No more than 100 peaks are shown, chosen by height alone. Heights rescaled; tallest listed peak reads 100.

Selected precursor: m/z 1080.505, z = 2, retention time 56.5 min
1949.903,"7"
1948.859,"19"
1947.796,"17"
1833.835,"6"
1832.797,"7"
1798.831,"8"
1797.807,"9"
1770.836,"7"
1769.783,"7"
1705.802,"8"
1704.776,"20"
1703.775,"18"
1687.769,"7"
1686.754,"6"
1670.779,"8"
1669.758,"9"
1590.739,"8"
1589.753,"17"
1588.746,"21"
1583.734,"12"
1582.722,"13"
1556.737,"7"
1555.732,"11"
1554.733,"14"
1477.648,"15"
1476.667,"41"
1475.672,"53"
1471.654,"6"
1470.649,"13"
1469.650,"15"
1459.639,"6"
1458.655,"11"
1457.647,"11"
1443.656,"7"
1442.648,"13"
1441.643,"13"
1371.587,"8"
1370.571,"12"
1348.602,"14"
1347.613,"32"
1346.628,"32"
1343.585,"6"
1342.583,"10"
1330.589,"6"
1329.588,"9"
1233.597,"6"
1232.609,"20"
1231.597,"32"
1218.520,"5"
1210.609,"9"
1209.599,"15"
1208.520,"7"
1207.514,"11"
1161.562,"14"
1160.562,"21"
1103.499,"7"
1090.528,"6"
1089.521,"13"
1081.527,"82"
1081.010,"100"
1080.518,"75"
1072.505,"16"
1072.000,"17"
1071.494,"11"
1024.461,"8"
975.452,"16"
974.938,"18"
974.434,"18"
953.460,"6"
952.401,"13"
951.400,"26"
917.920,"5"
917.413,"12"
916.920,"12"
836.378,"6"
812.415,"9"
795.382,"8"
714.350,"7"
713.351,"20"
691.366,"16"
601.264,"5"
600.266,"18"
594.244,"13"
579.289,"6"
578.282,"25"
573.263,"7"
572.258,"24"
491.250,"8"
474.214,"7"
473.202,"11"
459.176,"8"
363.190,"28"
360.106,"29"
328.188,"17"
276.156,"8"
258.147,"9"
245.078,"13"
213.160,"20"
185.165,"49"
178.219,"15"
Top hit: LVDEDIEDAANYVLSQSEK with a sodium ion in place of a proton (+21.982 Da) (unlocalised) (high)
Neutral mass: 2158.995 Da
Peaks accounted for:
185.165 a2
213.160 b2
245.078 DE internal
258.147 y2-H2O
276.156 y2
328.188 b3
360.106 DED internal
363.190 y3
459.176 VDED internal
474.214 y4-NH3
491.250 y4
572.258 b5
573.263 b5 isotope
578.282 y5
579.289 y5 isotope
691.366 y6
836.378 b7
916.920 y16++
951.400 b8
952.401 b8 isotope
974.434 y17++
974.938 y17++ isotope
1071.494 prec-H2O++
1072.000 prec-NH3++
1072.505 prec-NH3++ isotope
1207.514 b11
1208.520 b11 isotope
1209.599 y11
1210.609 y11 isotope
1342.583 a12
1343.585 a12 isotope
1370.571 b12
1441.643 a13
1442.648 a13 isotope
1443.656 a13 2nd isotope
1457.647 y13-H2O
1458.655 y13-H2O isotope
1469.650 b13
1470.649 b13 isotope
1471.654 b13 2nd isotope
1475.672 y13
1476.667 y13 isotope
1554.733 a14
1555.732 a14 isotope
1556.737 a14 2nd isotope
1582.722 b14
1583.734 b14 isotope
1588.746 y14
1589.753 y14 isotope
1669.758 b15
1686.754 y15-NH3
1687.769 y15-NH3 isotope
1703.775 y15
1704.776 y15 isotope
1797.807 b16
1832.797 y16

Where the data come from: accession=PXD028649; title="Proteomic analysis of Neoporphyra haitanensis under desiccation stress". The sample comes from Pyropia haitanensis. The study asks how the intertidal red alga Neoporphyra haitanensis responds at the protein level to desiccation and rehydration cycling. Thalli were air-dried to set relative water contents and then rehydrated. These runs compare fully hydrated thalli with thalli dried to 5% relative water content, using label-free proteomics. The sample: material: thalli; treatment: desiccation to 5% relative water content. For digestion, trypsin was used. Acquired on Orbitrap Fusion Lumos with HCD.